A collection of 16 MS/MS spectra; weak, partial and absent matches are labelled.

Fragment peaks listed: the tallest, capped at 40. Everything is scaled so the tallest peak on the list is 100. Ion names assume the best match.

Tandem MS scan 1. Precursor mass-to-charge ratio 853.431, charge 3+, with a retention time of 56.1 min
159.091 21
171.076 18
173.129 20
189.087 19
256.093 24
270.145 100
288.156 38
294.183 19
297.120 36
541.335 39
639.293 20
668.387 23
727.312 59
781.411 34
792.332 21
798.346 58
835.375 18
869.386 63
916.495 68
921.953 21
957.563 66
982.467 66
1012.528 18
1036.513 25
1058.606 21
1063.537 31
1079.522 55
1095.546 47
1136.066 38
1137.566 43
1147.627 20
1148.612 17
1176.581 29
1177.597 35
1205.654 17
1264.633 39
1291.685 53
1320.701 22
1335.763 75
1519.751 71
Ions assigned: none
Peptide candidates: unidentified

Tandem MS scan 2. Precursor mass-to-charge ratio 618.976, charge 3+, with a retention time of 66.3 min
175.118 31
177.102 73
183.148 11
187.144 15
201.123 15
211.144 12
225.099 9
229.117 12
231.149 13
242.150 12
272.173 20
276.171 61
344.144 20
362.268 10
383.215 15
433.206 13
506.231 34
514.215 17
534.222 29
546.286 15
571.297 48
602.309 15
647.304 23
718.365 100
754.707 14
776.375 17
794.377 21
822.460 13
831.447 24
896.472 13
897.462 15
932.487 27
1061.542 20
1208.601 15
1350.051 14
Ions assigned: 175.12 y1, 177.10 a1, 201.12 internal-DL-28, 229.12 internal-DL, 276.17 a2, 344.14 internal-DDL, 383.22 y3, 534.22 b4, 571.30 y5, 647.30 b5, 718.37 y6, 776.38 y13^2, 794.38 b6, 831.45 y7, 932.49 y8, 1061.54 y9, 1208.60 y10
Peptide candidates:
#1 (cam)-FVDDLFETIFSTAHR (likely)

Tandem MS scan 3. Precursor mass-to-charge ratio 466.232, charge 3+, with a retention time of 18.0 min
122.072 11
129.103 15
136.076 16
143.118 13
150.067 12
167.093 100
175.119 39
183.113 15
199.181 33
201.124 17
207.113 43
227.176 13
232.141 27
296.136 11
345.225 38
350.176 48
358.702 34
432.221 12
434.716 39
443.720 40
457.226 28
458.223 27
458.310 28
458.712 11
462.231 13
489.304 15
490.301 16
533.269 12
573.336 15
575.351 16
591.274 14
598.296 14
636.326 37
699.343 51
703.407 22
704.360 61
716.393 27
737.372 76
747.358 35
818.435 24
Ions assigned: 175.12 y1, 201.12 a2, 232.14 y2, 345.23 y3, 458.31 y4, 573.34 y5
Peptide candidates:
#1 DLH(cam)DANTDLIGR (unlikely)
#2 (cam)-DLHDANTDLIGR (unlikely)
#3 DLHD(cam)ANTDLIGR (unlikely)
#4 D(cam)LHDANTDLIGR (unlikely)
These differ only in where the modification sits.

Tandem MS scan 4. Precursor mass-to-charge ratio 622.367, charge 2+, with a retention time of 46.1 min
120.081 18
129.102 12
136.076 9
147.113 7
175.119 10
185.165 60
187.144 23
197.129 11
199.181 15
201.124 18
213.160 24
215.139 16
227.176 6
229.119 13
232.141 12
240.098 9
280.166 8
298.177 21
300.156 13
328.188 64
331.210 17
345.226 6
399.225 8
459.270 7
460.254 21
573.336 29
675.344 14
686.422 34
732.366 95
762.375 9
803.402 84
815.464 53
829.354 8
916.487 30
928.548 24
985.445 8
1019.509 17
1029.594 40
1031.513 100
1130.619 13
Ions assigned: 175.12 y1, 187.14 a2, 197.13 b2-18, 215.14 b2, 298.18 b3-18, 399.23 internal-LE(cam)V, 460.25 y3, 573.34 y4, 686.42 y5, 815.46 y6, 928.55 y7, 1029.59 y8
Peptide candidates:
#1 LTTLELLE(cam)VR (unlikely)

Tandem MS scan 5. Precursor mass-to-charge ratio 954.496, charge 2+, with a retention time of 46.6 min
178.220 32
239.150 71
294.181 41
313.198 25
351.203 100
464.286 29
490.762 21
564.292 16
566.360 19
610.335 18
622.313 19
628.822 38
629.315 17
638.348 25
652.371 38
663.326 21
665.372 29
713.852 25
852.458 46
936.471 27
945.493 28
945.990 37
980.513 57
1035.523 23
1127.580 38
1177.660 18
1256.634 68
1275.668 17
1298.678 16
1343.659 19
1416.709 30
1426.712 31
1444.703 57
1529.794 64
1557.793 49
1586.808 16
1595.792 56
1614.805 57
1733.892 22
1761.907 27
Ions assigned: 294.18 y2, 313.20 b2, 351.20 y3, 464.29 y4, 490.76 b8^2, 564.29 b9^2, 610.34 b5, 628.82 b10^2, 652.37 y6, 663.33 b11-18^2, 713.85 b12-18^2, 852.46 b7, 945.49 precursor-18^2, 945.99 precursor-17^2, 980.51 b8, 1127.58 b9, 1256.63 b10, 1298.68 y11, 1343.66 b11, 1416.71 a12, 1426.71 b12-18, 1444.70 b12, 1529.79 a13, 1557.79 b13, 1586.81 a14, 1595.79 y14, 1614.81 b14, 1733.89 y15-18, 1761.91 b15
Peptide candidates:
#1 (cam)-VRPAELEQFESTIGFK (unlikely)
#2 VRPAE(cam)LEQFESTIGFK (unlikely)
These differ only in where the modification sits.

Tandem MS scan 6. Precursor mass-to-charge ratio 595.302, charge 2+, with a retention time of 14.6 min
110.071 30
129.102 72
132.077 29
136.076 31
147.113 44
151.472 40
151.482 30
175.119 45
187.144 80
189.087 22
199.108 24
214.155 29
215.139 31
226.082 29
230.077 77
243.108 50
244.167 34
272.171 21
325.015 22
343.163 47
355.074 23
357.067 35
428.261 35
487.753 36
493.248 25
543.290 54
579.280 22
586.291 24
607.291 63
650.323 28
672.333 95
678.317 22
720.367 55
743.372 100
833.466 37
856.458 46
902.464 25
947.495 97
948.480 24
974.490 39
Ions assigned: 129.10 y1-18, 147.11 y1, 226.08 b2-17, 243.11 b2, 493.25 y4, 586.29 precursor-18^2, 607.29 y5, 720.37 y6, 833.47 y7, 947.50 y8
Peptide candidates:
#1 NQNLINAC(pam)TK (likely)

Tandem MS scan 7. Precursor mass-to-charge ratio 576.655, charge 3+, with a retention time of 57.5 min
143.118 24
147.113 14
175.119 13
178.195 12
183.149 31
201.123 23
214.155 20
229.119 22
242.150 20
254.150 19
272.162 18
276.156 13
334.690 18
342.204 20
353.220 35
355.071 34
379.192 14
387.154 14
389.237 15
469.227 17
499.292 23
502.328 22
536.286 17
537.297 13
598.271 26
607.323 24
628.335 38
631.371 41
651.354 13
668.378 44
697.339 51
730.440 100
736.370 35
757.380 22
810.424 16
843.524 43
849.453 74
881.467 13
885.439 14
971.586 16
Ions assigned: 143.12 a1, 147.11 y1, 201.12 internal-TV, 214.16 internal-QI-28, 229.12 internal-VE, 242.15 internal-QI, 254.15 b2-18, 272.16 b2, 276.16 y2, 342.20 internal-IVE, 353.22 b3-18, 387.15 internal-QEE, 389.24 y3, 499.29 b4, 502.33 y4, 628.34 b5, 631.37 y5, 730.44 y6, 757.38 b6, 843.52 y7, 885.44 b7, 971.59 y8
Peptide candidates:
#1 (cam)-LTVQEEQIVELIEK (likely)

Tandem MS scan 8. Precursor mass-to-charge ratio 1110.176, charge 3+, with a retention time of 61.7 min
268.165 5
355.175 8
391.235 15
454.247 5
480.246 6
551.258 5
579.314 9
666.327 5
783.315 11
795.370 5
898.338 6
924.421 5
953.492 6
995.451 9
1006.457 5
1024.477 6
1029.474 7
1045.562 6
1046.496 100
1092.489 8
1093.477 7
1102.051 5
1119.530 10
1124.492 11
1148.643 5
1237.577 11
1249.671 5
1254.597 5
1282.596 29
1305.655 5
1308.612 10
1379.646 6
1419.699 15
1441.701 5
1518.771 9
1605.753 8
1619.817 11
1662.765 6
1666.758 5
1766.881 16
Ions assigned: 480.25 y4, 551.26 b9-18^2, 666.33 y5, 795.37 y6, 924.42 y7, 995.45 y8, 1006.46 b8, 1119.53 b9, 1124.49 y9, 1237.58 y10, 1254.60 a10, 1282.60 b10, 1308.61 y11, 1379.65 b11, 1605.75 y14, 1662.77 y15, 1666.76 b14
Peptide candidates:
#1 (cam)-KSDLFQDDLYPDTAGPEAALEAEEWFEGK (unlikely)
#2 KSDLFQD(cam)DLYPDTAGPEAALEAEEWFEGK (unlikely)
#3 KSDLFQDD(cam)LYPDTAGPEAALEAEEWFEGK (unlikely)
#4 KSD(cam)LFQDDLYPDTAGPEAALEAEEWFEGK (unlikely)
These differ only in where the modification sits.

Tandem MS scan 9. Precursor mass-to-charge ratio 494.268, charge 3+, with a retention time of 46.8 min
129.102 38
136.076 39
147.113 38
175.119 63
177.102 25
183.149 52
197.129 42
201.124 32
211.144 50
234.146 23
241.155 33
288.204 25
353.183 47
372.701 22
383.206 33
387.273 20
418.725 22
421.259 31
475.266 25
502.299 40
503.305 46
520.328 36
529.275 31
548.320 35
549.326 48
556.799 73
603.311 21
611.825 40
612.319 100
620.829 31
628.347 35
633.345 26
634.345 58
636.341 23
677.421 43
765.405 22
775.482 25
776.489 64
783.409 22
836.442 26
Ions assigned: 129.10 y1-18, 136.08 Imm-Y, 147.11 y1, 177.10 y3-18^2, 241.16 b2, 383.21 y7^2, 418.73 y8^2, 421.26 internal-LAHV, 475.27 y9^2, 529.28 y5, 556.80 y10^2, 611.83 y11-18^2, 612.32 y11-17^2, 620.83 y11^2, 628.35 y6, 765.41 y7, 836.44 y8
Peptide candidates:
#1 (fo)-VIQYLAHVASSHK (possible)

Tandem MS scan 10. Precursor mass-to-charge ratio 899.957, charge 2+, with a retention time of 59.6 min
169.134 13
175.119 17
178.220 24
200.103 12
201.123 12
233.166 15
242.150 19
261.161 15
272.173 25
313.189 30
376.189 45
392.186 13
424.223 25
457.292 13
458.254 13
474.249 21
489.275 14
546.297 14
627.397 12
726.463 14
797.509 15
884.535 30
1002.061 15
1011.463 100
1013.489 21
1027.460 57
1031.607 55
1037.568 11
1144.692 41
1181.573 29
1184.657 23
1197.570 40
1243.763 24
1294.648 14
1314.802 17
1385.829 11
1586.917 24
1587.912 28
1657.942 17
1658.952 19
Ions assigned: 175.12 y1, 233.17 a2, 261.16 b2, 272.17 y2, 376.19 b3, 474.25 y3, 489.28 b4, 1027.46 y8, 1197.57 y10
Peptide candidates:
#1 IFDLIGLPPEDDW(ox)PR (possible)
#2 IFDLIGLPP(ox)EDDWPR (unlikely)
#3 IFDLIGLP(ox)PEDDWPR (unlikely)
These differ only in where the modification sits.

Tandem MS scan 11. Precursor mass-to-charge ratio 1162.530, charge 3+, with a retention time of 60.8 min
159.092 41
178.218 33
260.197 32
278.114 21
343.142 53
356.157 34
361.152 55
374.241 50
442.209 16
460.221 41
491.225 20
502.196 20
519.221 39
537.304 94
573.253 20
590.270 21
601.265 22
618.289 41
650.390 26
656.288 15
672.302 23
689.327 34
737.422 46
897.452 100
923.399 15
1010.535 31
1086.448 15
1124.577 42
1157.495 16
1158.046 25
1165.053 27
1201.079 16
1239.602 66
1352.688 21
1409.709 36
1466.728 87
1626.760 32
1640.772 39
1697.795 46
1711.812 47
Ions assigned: 159.09 Imm-W, 260.20 y2, 278.11 internal-NY, 343.14 b3-18, 356.16 internal-PSGN, 361.15 b3, 374.24 y3, 442.21 b4-18, 460.22 b4, 519.22 internal-PSGNY, 537.30 y4, 573.25 b5-18, 618.29 internal-PSGNYV, 650.39 y5, 737.42 y6, 897.45 y7, 1010.54 y8, 1086.45 b9, 1124.58 y9, 1165.05 y21^2, 1239.60 y10, 1352.69 y11, 1409.71 y12, 1466.73 y13, 1640.77 y14, 1711.81 y15
Peptide candidates:
#1 SSWVMTC(cam)AYAPSGNYVAC(pam)GGLDNIC(cam)SIYNLK (probable)

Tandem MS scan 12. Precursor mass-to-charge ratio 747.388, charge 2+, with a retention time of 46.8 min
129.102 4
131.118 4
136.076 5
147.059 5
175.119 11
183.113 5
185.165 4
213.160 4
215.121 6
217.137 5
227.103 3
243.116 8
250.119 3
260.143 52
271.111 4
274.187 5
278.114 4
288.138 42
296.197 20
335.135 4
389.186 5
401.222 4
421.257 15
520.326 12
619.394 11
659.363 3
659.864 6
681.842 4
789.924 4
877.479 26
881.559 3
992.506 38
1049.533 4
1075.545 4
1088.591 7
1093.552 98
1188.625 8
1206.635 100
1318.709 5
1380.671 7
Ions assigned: 175.12 y1, 260.14 a2, 274.19 y2, 288.14 b2, 389.19 internal-C(pam)LT, 401.22 b3, 421.26 y3, 520.33 y4, 619.39 y5, 681.84 y11-18^2, 877.48 y7, 992.51 y8, 1075.55 y9-18, 1093.55 y9, 1188.63 y10-18, 1206.64 y10
Peptide candidates:
#1 LC(pam)LTDEEVVFVR (likely)

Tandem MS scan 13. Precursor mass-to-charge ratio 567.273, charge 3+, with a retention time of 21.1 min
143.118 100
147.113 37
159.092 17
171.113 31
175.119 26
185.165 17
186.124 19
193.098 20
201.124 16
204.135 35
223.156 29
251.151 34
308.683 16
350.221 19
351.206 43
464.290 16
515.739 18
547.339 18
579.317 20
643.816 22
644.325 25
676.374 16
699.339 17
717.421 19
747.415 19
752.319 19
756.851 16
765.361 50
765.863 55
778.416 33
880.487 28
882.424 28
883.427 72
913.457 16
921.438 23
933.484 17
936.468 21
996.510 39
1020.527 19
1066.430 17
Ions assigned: 143.12 a2, 147.11 y1, 171.11 b2, 186.12 y2-18, 204.14 y2, 351.21 y3, 464.29 y4, 579.32 y5, 643.82 y11^2, 699.34 y12-17^2, 756.85 y13-17^2, 765.36 y13^2, 765.86 y13^2 isotope, 778.42 y7
Peptide candidates:
#1 AVDQH(cam)NAEAQDIFGK (possible)
#2 AVDQHNAE(cam)AQDIFGK (unlikely)
These differ only in where the modification sits.

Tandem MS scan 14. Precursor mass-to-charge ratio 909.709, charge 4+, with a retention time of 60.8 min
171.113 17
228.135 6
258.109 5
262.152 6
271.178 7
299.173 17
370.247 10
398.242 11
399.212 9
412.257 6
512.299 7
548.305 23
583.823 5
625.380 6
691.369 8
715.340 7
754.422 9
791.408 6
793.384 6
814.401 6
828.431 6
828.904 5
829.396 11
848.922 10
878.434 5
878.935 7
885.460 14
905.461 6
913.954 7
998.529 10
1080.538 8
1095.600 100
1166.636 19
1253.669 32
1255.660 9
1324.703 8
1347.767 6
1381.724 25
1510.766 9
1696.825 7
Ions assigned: 171.11 b2, 228.14 internal-AGV, 258.11 internal-AAD, 262.15 y2, 271.18 a4, 299.17 b4, 370.25 a5, 398.24 b5, 399.21 y3, 512.30 y4, 548.31 y9^2, 583.82 y10^2, 625.38 y5, 691.37 y13^2, 754.42 y6, 791.41 y15^2, 848.92 y16^2, 878.43 b17^2, 878.94 b17^2 isotope, 885.46 y7, 905.46 y17^2, 913.95 b18^2, 998.53 b10, 1095.60 y9, 1166.64 y10, 1253.67 y11, 1324.70 y12, 1381.72 y13, 1510.77 y14, 1696.83 y16
Peptide candidates:
#1 VAAGVLC(pam)ELAQDKEAADAIDAEGASAPLMELLHSR (likely)

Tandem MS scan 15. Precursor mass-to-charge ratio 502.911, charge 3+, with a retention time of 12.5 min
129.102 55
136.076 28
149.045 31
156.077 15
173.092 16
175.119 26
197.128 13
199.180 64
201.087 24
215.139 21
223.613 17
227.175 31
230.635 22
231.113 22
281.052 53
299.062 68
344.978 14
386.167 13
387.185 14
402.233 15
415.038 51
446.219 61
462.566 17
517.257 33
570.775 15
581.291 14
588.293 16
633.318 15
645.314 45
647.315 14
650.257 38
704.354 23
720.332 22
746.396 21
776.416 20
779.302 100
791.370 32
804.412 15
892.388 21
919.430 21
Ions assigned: 175.12 y1, 223.61 y3^2, 387.19 b7-18^2, 446.22 y3, 517.26 y4, 570.78 b12-18^2, 588.29 y5, 645.31 y6, 720.33 b6, 791.37 b7, 919.43 b9
Peptide candidates:
#1 TGRFEEAAGAAPC(pam)R (likely)

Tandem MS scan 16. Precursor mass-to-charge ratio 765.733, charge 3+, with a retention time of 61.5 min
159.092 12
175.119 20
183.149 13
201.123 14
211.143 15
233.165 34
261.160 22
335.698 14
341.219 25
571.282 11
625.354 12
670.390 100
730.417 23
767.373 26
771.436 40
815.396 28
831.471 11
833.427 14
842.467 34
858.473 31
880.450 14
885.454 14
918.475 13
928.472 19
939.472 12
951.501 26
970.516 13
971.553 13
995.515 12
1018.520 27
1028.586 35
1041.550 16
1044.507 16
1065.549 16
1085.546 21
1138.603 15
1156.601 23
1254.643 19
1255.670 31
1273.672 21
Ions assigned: 233.17 a2, 261.16 b2, 341.22 y3, 815.40 y8, 928.47 y9, 1041.55 y10, 1044.51 b9, 1065.55 y20-18^2, 1254.64 b11
Peptide candidates:
#1 FLEAGIYEVPIIITDSGNPPK with a sodium ion in place of a proton (+21.982 Da); the site is not settled (possible)

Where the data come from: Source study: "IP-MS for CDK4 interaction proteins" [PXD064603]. The sample material stems from Homo sapiens. Flag immunoprecipitation-mass spectrometry was used to find proteins that interact with CDK4, seeking deubiquitinases that control CDK4 stability. HEK-293T cells were transfected with Flag-tagged CDK4 or an empty Flag vector and the anti-Flag pull-downs were compared. Recorded for this sample: strain: HEK-293T; material: cells; genotype: Flag-CDK4 overexpression; treatment: anti-Flag immunoprecipitation; time: 48 h after transfection; extract: Flag M2-agarose pull-down, SDS-PAGE. The digestion used trypsin. Instrument: Orbitrap Fusion Lumos; fragmentation: HCD.